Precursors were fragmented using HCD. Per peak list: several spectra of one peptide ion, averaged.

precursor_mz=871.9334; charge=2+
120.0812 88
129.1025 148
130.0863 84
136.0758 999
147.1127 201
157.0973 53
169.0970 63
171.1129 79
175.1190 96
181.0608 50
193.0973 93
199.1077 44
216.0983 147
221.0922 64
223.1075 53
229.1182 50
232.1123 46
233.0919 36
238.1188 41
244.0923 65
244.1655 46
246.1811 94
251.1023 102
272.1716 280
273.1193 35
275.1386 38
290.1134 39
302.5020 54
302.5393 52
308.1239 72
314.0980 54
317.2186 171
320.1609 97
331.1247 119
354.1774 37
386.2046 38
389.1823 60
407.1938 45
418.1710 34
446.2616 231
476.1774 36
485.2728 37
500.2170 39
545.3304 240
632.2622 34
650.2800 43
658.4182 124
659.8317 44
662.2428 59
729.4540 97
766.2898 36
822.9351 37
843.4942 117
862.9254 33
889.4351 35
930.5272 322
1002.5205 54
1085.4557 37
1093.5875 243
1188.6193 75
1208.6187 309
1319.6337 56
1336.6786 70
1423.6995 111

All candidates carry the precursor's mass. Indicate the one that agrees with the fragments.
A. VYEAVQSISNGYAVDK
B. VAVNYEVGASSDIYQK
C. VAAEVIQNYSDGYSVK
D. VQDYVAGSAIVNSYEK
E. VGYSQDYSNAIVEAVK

Option E, VGYSQDYSNAIVEAVK.

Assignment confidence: secure, 99%
Marked peaks: 129.1025 -> a2, 130.0863 -> y1-NH3, 136.0758 -> Y immonium, 147.1127 -> y1, 157.0973 -> b2, 171.1129 -> AV internal, 193.0973 -> GY-CO internal, 216.0983 -> SQ internal, 221.0922 -> GY internal, 223.1075 -> YS-CO internal, 229.1182 -> VE internal, 233.0919 -> YS-H2O internal, 244.0923 -> QD internal, 246.1811 -> y2, 251.1023 -> YS internal, 273.1193 -> SNA internal, 290.1134 -> GYS-H2O internal, 308.1239 -> GYS internal, 317.2186 -> y3, 320.1609 -> b3, 331.1247 -> SQD internal, 386.2046 -> SNAI internal, 389.1823 -> b4-H2O, 407.1938 -> b4, 446.2616 -> y4, 545.3304 -> y5, 632.2622 -> b6-H2O, 650.2800 -> b6, 658.4182 -> y6, 659.8317 -> y12-H2O++, 729.4540 -> y7, 843.4942 -> y8, 862.9254 -> prec-H2O++, 930.5272 -> y9, 1085.4557 -> b10, 1093.5875 -> y10, 1208.6187 -> y11, 1336.6786 -> y12, 1423.6995 -> y13